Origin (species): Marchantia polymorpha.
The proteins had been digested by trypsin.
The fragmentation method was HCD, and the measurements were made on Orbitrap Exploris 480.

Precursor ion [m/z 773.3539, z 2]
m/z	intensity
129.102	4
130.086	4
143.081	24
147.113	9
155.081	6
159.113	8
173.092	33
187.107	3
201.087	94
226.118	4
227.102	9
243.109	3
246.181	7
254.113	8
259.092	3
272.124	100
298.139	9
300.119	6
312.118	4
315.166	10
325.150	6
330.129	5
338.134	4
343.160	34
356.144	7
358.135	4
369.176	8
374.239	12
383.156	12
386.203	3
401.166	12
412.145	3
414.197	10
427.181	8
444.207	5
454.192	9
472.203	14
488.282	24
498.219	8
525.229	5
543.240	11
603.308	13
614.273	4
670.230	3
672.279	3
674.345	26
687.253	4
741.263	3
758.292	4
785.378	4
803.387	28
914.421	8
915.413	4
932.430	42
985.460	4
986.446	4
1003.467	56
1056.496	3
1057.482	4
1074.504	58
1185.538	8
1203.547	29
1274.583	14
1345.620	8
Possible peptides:
* AEAAEAAEEADNGAVK	99%
Modifications: none; Theoretical neutral mass: 1544.6954 Da; Bond coverage: 13 of 15; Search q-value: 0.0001; Protein: Nop domain-containing protein (AXG93_3105s1200, A0A176WKQ4); Stretches of unproven order: A1-E2, G13-A14
Assigned peaks:
129.102	4	y1-H2O
130.086	4	y1-NH3
143.081	24	internal AA
147.113	9	y1
155.081	6	unknown
159.113	8	unknown
173.092	33	a2
187.107	3	unknown
201.087	94	b2
226.118	4	unknown
227.102	9	unknown
243.109	3	internal NGA
246.181	7	y2
254.113	8	b3-H2O
259.092	3	internal EE
272.124	100	b3
298.139	9	unknown
300.119	6	unknown
312.118	4	internal AEE-H2O
315.166	10	a4
325.150	6	b4-H2O
330.129	5	internal AEE
338.134	4	unknown
343.160	34	b4
356.144	7	unknown
358.135	4	internal ADNG
369.176	8	unknown
374.239	12	y4
383.156	12	unknown
386.203	3	unknown
401.166	12	internal EAAE
412.145	3	unknown
414.197	10	unknown
427.181	8	unknown
444.207	5	a5
454.192	9	b5-H2O
472.203	14	b5
488.282	24	y5
498.219	8	unknown
525.229	5	b6-H2O
543.240	11	b6
603.308	13	y6
614.273	4	b7
670.230	3	unknown
672.279	3	unknown
674.345	26	y7
687.253	4	unknown
741.263	3	unknown
758.292	4	unknown
785.378	4	y8-H2O
803.387	28	y8
914.421	8	y9-H2O
915.413	4	unknown
932.430	42	y9
985.460	4	y10-H2O
986.446	4	y10-NH3
1003.467	56	y10
1056.496	3	y11-H2O
1057.482	4	y11-NH3
1074.504	58	y11
1185.538	8	y12-H2O
1203.547	29	y12
1274.583	14	y13
1345.620	8	y14